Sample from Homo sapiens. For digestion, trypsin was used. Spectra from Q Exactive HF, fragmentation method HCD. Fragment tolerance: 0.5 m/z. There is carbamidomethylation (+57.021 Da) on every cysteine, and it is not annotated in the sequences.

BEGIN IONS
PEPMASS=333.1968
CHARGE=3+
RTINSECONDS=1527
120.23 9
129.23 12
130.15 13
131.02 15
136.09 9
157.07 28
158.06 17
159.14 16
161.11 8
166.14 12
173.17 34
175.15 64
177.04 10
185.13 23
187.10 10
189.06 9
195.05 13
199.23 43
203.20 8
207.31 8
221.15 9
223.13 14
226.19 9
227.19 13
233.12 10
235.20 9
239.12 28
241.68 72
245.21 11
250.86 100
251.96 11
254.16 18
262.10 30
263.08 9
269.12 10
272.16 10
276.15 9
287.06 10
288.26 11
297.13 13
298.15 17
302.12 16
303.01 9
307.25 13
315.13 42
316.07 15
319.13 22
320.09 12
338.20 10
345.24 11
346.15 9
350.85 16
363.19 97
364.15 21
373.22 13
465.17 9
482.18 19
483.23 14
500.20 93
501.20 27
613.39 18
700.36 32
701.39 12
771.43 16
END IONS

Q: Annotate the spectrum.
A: y1 at 175.15, y2 at 262.10, y3 at 363.19, y4 at 500.20, y4²⁺ at 250.86, y5 at 613.39, y5²⁺ at 307.25, y6 at 700.36, y6²⁺ at 350.85, y7 at 771.43, b2 at 227.19, y1-H2O at 157.07, a2 at 199.23, b3 or y5-H2O²⁺ at 298.15, y3 13C at 364.15, y4 13C at 501.20, y6 13C at 701.39

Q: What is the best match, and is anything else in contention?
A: LLASLHTSR 0.99

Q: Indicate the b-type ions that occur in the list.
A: b2.

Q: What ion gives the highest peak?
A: Peak m/z 250.86 -> y4²⁺: the last 4 residues (HTSR), charge 2+.

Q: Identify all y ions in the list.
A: y1, y2, y3, y4, y5, y6 and y7.